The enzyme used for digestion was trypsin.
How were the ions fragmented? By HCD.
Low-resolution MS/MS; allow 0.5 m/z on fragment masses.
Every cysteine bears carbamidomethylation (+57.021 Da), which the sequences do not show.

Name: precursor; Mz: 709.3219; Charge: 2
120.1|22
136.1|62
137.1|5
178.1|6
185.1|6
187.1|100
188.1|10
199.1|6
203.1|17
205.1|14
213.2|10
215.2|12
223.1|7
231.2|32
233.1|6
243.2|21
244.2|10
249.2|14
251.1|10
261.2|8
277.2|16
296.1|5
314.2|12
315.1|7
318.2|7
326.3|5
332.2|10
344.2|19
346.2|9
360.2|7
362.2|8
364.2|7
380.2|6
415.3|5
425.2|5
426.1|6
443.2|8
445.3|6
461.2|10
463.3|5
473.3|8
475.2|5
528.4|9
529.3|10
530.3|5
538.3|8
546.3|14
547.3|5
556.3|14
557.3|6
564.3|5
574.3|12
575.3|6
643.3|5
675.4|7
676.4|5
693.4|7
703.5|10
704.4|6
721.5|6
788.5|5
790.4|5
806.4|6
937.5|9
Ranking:
1. TETELFESYIEG 99%
Molecular formula: C63H92N12O25
Calculated monoisotopic mass: 1416.6297 Da
Cleavages seen: 8 of 11
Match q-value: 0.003
Termini: one end was not made by the enzyme
Order not fixed by the main ion series: T1-E2, E7-S8, E11-G12
What each peak is:
120.1	imm. F
136.1	imm. Y
187.1	y2-H2O
203.1	a2
205.1	y2
213.2	b2-H2O
231.2	b2
314.2	b3-H2O
318.2	y3
332.2	b3
443.2	b4-H2O
461.2	b4
463.3	y4-H2O
546.3	a5
556.3	b5-H2O
557.3	b5-H2O M+1
574.3	b5
575.3	b5 M+1
693.4	a6
703.5	b6-H2O
704.4	b6-H2O M+1
721.5	b6
937.5	b8